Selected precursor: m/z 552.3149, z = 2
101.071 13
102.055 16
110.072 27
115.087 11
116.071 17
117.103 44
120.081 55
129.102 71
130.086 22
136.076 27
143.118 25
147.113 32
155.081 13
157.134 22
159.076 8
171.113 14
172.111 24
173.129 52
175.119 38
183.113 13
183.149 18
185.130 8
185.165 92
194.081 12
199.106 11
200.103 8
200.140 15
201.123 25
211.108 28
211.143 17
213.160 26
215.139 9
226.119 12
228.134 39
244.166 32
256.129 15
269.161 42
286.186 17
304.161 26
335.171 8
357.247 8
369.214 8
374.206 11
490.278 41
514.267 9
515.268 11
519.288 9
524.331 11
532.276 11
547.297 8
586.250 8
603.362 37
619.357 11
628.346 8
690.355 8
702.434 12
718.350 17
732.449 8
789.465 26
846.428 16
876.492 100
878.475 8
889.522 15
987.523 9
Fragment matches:
- 101.071: imm(Q)
- 120.081: imm(F)
- 172.111: y1-NH3
- 200.140: a2
- 211.108: b2-NH3
- 228.134: b2
- 269.161: y2-NH3
- 286.186: y2
- 490.278: y4
- 603.362: y5
- 702.434: y6
- 789.465: y7
- 876.492: y8
- 987.523: y9-NH3
Match: VQSSVLGFPR[+14.0157]
Confidence in the match: favoured, 70%

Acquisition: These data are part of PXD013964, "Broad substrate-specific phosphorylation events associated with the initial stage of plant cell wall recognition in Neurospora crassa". The sample under study is from Neurospora crassa. Recorded for this sample: strain: FGSC 2489; genotype: wild type; medium: Vogel's salts, pre-grown on 2% sucrose; treatment: glucomannodextrins; dose: 2 mM; time: 2 minute. Enzymatic digestion was performed using trypsin. The instrument was Q Exactive.